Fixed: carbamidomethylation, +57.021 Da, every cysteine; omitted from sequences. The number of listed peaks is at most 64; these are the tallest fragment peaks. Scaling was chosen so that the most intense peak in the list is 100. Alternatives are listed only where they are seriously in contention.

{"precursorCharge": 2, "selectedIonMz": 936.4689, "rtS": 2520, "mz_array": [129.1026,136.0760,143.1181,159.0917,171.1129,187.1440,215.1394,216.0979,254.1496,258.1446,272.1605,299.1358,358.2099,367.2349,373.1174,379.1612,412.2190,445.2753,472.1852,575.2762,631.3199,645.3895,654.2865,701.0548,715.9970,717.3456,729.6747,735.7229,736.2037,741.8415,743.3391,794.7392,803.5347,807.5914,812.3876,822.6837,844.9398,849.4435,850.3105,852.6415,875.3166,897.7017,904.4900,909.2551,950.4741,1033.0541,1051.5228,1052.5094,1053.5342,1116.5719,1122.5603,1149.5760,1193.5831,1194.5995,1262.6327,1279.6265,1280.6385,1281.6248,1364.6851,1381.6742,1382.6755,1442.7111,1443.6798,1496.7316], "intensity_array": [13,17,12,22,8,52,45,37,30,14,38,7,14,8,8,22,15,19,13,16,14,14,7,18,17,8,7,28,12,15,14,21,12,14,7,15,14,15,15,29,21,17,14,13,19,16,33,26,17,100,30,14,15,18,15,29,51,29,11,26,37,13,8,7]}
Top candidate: TLSQYYPDCVSIAVQK
Posterior probability: 0.90
Mods: only the fixed ones; Share of listed intensity explained: 38%; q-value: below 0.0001; Protein match: Methylcytosine dioxygenase TET2 (TET2, Q6N021); Organism: Homo sapiens; Measured neutral mass: 1870.923 Da; Stretches of unproven order: T1-L2, S3-Q4, P7-D8, C9-V10, S11-I12, A13-K16
Peak annotations:
129.1026 → y1-18
136.0760 → Y immonium
187.1440 → a2
215.1394 → b2
254.1496 → int SIA-18
258.1446 → y2-17
272.1605 → int SIA
373.1174 → int PDC
379.1612 → int SQY
412.2190 → b4-18
445.2753 → y4
472.1852 → int PDCV
575.2762 → b5-18
631.3199 → y11-18^2
645.3895 → y6
904.4900 → y8
1116.5719 → y10
1279.6265 → y11
1442.7111 → y12

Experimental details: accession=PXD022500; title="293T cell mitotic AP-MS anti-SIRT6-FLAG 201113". The sample is from Homo sapiens. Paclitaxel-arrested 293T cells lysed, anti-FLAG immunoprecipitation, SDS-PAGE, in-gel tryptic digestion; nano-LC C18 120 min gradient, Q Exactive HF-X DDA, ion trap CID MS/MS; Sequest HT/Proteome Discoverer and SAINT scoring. Conditions of this sample: strain: HEK293T; material: cells; treatment: paclitaxel (mitotic arrest); time: mitosis; medium: DMEM with 10% fetal bovine serum; extract: anti-FLAG immunoprecipitation, in-gel digest. Digestion enzyme: trypsin. Fragmentation was done with HCD.